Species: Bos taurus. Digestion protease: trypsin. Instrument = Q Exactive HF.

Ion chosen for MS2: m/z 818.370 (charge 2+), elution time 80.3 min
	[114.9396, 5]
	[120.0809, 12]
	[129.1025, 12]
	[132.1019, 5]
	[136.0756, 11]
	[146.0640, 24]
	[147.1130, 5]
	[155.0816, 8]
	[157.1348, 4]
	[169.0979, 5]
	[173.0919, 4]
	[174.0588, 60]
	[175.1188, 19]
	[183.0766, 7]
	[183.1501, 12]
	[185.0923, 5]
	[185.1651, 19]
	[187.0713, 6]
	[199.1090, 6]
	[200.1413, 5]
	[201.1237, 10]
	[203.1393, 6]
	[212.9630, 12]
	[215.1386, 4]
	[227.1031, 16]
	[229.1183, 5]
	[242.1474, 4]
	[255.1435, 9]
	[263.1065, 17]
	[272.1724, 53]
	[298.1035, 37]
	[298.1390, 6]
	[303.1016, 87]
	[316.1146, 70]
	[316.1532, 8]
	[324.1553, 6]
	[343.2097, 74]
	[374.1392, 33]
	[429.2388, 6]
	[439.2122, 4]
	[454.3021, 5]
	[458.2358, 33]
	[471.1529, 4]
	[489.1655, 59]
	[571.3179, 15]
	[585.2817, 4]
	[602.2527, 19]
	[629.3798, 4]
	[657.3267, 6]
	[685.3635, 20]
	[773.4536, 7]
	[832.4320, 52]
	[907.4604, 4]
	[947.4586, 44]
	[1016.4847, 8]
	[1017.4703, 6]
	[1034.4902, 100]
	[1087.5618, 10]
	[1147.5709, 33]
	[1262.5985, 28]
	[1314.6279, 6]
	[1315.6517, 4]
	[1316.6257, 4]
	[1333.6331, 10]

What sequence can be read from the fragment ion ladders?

Charge 2+ and m/z 818.370 put the neutral mass of the precursor at 1634.725 Da.

Series: y; read from: C-terminus; start: water plus a proton (19.018):
y1 175.1188: +156.1010 = R
y2 272.1724: +97.0536 = P
y3 343.2097: +71.0373 = A
y4 458.2358: +115.0261 = D
y5 571.3179: +113.0821 = L/I
y6 685.3635: +114.0456 = N
y7 832.4320: +147.0685 = F
y8 947.4586: +115.0266 = D
y9 1034.4902: +87.0316 = S
y10 1147.5709: +113.0807 = L/I
y11 1262.5985: +115.0276 = D
y12 1333.6331: +71.0346 = A
Interval from the last y ion to the full peptide (MH+): 302.10 = a gap that could be C(+71.04) + Q

In the b series, reading runs from the N-terminus and begins at a proton (1.007):
b1 174.0588: +173.0515 = M with the terminal +42.01
b2 303.1016: +129.0428 = E
b3 374.1392: +71.0376 = A
b4 489.1655: +115.0263 = D
b5 602.2527: +113.0872 = L/I

We match the spectrum to [+42.0106]-MEADLSDFNIDAPR, calculated mass 1634.725 Da. The masses do not tell L from I, so that choice is not read from the ladders.

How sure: 0.99
Identified fragments:
175.1188 y1 +R
272.1724 y2 +P
343.2097 y3 +A
458.2358 y4 +D
571.3179 y5 +I
685.3635 y6 +N
832.4320 y7 +F
947.4586 y8 +D
1034.4902 y9 +S
1147.5709 y10 +L
1262.5985 y11 +D
1333.6331 y12 +A
174.0588 b1 +[+42.0106]-M
303.1016 b2 +E
374.1392 b3 +A
489.1655 b4 +D
602.2527 b5 +L
255.1435 y2-NH3
1016.4847 y9-H2O
1017.4703 y9-NH3
1316.6257 y12-NH3
471.1529 b4-H2O
146.0640 a1
169.0979 int. AP
187.0713 int. AD
201.1237 int. LS
229.1183 int. DL
298.1035 int. EAD-H2O
298.1390 int. DLS-H2O
316.1146 int. EAD
316.1532 int. DLS
120.0809 Imm-F